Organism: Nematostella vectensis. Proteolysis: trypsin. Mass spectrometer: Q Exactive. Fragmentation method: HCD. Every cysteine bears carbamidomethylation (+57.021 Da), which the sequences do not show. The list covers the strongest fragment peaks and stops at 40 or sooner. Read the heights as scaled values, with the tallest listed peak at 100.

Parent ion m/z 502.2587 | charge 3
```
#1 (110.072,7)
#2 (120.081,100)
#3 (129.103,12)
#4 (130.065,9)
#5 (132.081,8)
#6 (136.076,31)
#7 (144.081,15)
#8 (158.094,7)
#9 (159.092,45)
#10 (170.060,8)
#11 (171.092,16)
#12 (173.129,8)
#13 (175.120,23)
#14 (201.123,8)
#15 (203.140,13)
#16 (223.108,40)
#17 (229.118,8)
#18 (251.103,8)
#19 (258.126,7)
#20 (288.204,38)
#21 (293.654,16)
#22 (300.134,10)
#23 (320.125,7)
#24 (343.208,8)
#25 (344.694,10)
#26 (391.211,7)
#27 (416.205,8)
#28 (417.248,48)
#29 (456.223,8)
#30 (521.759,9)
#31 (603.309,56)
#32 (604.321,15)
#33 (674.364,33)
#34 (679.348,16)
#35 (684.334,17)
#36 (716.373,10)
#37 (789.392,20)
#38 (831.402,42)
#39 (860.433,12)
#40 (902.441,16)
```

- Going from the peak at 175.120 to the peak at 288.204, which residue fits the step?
  Gap 113.084: leucine or isoleucine (L/I), residue mass 113.084.

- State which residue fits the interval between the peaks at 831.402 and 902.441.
  For a gap of 71.039, the match is alanine (A), with residue mass 71.037.

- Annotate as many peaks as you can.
  175.12 y1, 288.20 y2, 417.25 y3, 674.36 y5, 789.39 y6, 679.35 y11(2+), 391.21 b3, 716.37 b6, 831.40 b7, 416.21 b7(2+), 902.44 b8, 158.09 y1-NH3, 293.65 y4-NH3(2+), 201.12 internal-DI-CO, 229.12 internal-DI, 258.13 internal-AW, 456.22 internal-SRPD, 120.08 F immonium, 159.09 W immonium

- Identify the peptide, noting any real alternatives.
  1) FSRPDIDAWELR | confident

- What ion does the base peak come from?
  Assignment for m/z 120.081: F immonium, i.e. the immonium ion of phenylalanine.

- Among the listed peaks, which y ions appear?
  y1, y2, y3, y5, y6 and y11.

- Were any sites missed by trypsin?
  No, none.